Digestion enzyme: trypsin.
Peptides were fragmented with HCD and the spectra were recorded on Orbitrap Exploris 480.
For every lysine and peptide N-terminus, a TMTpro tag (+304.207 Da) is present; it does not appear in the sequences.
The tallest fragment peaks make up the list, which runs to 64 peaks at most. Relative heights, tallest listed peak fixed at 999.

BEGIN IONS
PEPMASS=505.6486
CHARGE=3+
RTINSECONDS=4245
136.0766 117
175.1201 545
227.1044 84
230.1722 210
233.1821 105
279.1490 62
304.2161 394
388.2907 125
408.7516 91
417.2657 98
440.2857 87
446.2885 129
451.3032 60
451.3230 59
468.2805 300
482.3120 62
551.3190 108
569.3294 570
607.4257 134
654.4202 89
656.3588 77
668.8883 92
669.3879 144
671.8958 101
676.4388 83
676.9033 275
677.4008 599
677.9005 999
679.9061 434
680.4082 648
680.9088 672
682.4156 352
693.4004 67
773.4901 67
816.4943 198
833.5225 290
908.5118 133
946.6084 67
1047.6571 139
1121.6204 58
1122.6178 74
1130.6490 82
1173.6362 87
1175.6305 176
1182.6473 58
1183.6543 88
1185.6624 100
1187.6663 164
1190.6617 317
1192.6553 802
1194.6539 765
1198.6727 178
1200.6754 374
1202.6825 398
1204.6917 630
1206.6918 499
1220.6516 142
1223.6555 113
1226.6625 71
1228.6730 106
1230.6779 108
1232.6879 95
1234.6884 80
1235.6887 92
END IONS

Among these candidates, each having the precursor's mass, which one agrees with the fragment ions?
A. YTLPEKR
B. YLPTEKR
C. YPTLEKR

Result: A, YTLPEKR.

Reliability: 95%
Labelled peaks:
136.0766 → Y immonium
175.1201 → y1
304.2161 → y2(2+)
408.7516 → y4-17(2+)
417.2657 → y4(2+)
440.2857 → a1
468.2805 → b1
551.3190 → b2-18
569.3294 → b2
607.4257 → y2
654.4202 → a3
682.4156 → b3
816.4943 → y4-17
833.5225 → y4
908.5118 → b5
946.6084 → y5
1047.6571 → y6